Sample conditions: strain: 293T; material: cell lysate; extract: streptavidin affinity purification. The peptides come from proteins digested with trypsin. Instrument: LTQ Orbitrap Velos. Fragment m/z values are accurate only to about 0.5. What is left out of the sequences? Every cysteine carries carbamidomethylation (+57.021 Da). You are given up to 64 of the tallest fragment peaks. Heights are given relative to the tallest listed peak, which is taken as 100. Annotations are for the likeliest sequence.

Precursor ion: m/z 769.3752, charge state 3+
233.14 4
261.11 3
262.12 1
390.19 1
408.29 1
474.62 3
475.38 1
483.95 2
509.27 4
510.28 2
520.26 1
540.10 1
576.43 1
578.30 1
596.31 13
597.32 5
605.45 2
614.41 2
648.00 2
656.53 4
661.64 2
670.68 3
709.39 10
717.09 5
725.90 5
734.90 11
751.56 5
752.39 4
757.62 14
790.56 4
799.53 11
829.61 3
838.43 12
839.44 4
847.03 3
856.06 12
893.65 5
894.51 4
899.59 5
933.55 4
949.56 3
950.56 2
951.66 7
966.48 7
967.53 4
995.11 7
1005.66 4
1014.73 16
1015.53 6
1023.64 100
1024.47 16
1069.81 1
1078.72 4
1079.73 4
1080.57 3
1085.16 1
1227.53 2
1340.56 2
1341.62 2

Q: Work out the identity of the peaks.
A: 509.27 = y4+; 596.31 = y5+ +S; 709.39 = y6+ +L; 838.43 = y7+ +E; 966.48 = y8+ +Q; 829.61 = y14++; 951.66 = y16++ +DE; 995.11 = y17++ +S; 1023.64 = y18++ +G; 261.11 = b2+ +FL; 520.26 = b5+ +GSD; 1227.53 = b11+; 614.41 = b11++; 1340.56 = b12+ +L; 734.90 = b13++ +Q; 799.53 = b14++ +E; 856.06 = b15++ +L; 899.59 = b16++ +S; 1078.72 = b19++ +TEQ; 949.56 = y8-NH3+; 725.90 = b13-H2O++; 847.03 = b15-H2O++; 233.14 = a2+; 1014.73 = b18++ or y18-H2O++; 510.28 = y4+ isotope; 597.32 = y5+ isotope; 839.44 = y7+ isotope; 950.56 = y8-NH3+ isotope; 967.53 = y8+ isotope; 1341.62 = b12+ isotope

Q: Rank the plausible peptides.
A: FLGSDEEDK(+4)DSLQELSTEQK(+4)
Match probability: 0.99

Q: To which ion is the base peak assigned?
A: At m/z 1023.64 the ion is y18++, which denotes the last 18 residues (GSDEEDKDSLQELSTEQK), charge 2+.

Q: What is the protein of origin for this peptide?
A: Nuclear pore complex protein Nup88 (NUP88, Q99567), residues 427 to 446.

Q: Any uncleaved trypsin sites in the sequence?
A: The peptide contains none.